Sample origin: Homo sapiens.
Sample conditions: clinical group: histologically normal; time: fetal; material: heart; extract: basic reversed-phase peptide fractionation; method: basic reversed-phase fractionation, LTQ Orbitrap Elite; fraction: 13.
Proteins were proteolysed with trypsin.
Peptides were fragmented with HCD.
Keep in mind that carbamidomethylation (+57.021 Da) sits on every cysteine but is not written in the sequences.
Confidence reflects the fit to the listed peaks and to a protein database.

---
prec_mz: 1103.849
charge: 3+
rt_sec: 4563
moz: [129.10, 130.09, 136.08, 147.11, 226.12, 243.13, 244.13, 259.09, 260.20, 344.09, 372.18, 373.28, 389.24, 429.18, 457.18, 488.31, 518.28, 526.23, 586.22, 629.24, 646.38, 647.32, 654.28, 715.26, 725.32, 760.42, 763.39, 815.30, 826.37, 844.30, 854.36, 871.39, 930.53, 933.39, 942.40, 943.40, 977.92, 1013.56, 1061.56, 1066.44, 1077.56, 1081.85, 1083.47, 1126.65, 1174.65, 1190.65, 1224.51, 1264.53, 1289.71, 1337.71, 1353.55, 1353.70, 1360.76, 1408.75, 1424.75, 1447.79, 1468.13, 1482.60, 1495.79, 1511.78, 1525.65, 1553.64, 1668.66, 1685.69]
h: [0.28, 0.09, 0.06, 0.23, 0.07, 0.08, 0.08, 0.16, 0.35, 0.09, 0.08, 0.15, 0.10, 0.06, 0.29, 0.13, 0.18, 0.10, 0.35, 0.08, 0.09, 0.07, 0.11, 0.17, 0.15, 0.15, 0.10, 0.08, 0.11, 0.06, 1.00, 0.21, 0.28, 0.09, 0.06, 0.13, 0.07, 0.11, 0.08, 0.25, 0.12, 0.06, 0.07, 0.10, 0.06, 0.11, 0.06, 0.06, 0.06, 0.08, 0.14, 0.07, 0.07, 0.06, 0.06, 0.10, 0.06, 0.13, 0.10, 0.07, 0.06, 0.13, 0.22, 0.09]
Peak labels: 147.11 y1, 260.20 y2, 373.28 y3, 488.31 y4, 646.38 y6, 760.42 y7, 930.53 y9, 1061.56 y10, 1174.65 y11, 1337.71 y12, 1408.75 y13, 1495.79 y14, 871.39 b7, 1083.47 b9, 1685.69 b15, 129.10 y1-H2O, 130.09 y1-NH3, 526.23 b4-NH3, 654.28 b5-NH3, 725.32 b6-NH3, 854.36 b7-NH3, 1066.44 b9-NH3, 1224.51 b11-NH3, 1353.55 b12-NH3, 1482.60 b13-NH3, 1553.64 b14-NH3, 1668.66 b15-NH3, 942.40 b17-NH3++, 977.92 b18-NH3++, 244.13 DK internal, 259.09 EE internal, 629.24 PDGTEE internal, 136.08 imm. Y
Candidate sequences: {"QREEQAEPDGTEEADKSAYLMGLNSADLLK at M+1": "very likely, 90%"}
Mods: none
Theoretical neutral mass: 3307.5514 Da
From protein: Myosin-7 (MYH7, P12883)
Species: Homo sapiens
Measured neutral mass: 3308.525 Da (M+1 peak)
Order taken from the database: Q1-E7, P8-D9, G10-D15, G22-L23, S25-A26